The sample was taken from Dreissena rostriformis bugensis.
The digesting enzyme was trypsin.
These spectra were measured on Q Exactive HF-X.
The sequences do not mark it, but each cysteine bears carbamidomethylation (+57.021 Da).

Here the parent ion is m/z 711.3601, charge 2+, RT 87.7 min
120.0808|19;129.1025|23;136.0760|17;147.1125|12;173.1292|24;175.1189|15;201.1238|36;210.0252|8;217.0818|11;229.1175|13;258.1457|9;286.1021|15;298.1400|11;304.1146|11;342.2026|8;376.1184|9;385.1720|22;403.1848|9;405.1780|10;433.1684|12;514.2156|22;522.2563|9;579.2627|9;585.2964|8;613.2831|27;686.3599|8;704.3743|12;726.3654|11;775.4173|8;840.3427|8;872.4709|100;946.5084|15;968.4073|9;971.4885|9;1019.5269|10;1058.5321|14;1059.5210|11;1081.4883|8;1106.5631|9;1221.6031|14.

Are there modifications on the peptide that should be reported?
No, none.

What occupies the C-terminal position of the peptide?
K = lysine.

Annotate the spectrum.
y1+ +K at 147.1125 | y6+ at 704.3743 | y7+ +A at 775.4173 | y8+ +P at 872.4709 | y9+ +F at 1019.5269 | y10+ +S at 1106.5631 | y11+ +D at 1221.6031 | b2+ +VT at 201.1238 | b4+ +DS at 403.1848 | y1-H2O+ at 129.1025 | y6-H2O+ at 686.3599 | b3-H2O+ at 298.1400 | b4-H2O+ at 385.1720 | a2+ at 173.1292 | int TD at 217.0818 | int EV at 229.1175 | int TDS-H2O at 286.1021 | int TDS at 304.1146 | int EVL at 342.2026 | int PATDE at 514.2156 | int PATDEV at 613.2831 | Imm-F at 120.0808

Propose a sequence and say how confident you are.
VTDSFPATDEVLK, probability 0.99